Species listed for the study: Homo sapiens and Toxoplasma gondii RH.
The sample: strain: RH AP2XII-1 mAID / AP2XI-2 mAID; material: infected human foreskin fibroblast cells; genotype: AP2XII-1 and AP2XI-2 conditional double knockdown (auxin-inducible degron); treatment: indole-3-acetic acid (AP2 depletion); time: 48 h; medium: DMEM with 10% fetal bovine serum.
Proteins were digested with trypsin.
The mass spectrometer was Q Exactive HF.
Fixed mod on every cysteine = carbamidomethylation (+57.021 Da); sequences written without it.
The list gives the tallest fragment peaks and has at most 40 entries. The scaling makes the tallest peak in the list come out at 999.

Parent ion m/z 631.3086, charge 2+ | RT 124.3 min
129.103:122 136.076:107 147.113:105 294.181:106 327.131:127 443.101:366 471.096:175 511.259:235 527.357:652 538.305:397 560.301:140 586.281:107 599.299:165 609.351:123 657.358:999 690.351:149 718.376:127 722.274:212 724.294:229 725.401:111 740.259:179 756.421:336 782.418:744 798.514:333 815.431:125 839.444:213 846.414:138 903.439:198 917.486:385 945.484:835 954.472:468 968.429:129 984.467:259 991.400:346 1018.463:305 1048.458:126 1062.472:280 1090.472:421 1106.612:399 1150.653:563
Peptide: IGDWDHLMFK, probability 90%
Modifications: none | Mass error: +5.2 ppm | Matched intensity: 7% | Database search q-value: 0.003 | Protein match: T-complex protein 1 subunit alpha (BN1205_025520, B9PHJ9) | Location: 354-363 | Taxon: Toxoplasma gondii | Precursor neutral mass: 1260.603 Da | Order not fixed by the main ion series: I1-H6, L7-M8
Peak assignments: 538.305 [y4]; 968.429 [b8]; 129.103 [y1-H2O]; 294.181 [y2]; 147.113 [y1]